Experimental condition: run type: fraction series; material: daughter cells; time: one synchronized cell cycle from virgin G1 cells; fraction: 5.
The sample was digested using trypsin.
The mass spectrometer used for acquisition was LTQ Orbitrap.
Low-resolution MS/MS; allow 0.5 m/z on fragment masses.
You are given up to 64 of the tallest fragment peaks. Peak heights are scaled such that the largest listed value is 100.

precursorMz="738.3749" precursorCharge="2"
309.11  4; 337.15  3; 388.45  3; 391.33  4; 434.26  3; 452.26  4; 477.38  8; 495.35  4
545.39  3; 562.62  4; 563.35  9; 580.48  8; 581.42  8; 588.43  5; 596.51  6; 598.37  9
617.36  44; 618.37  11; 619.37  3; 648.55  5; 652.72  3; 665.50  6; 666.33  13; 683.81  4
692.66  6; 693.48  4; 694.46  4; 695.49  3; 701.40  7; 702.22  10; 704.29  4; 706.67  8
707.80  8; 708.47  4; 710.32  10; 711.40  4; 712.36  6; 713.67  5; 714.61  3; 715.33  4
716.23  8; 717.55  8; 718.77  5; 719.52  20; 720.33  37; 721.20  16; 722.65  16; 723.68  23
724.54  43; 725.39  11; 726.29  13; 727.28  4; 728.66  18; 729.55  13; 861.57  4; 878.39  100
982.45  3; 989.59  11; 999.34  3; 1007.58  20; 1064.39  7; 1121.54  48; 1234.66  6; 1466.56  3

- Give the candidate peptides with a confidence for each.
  {"GPSINEPANLNSEK(+6.02)": "near certain, 99%"}

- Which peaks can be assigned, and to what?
  - b4-H2O, 337.15
- y7^2+, 391.33
- b5-NH3, 452.26
- y5, 596.51
- b6, 598.37
- y6, 710.32
- y6 13C, 711.40
- y8-NH3, 861.57
- y8, 878.39
- y9-H2O, 989.59
- y9, 1007.58
- y10, 1121.54
- y11, 1234.66

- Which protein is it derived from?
  SED5-binding protein 2 (SFB2, P53953), residues 826 to 839.

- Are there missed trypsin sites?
  Missed sites: 0.

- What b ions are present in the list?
  b6.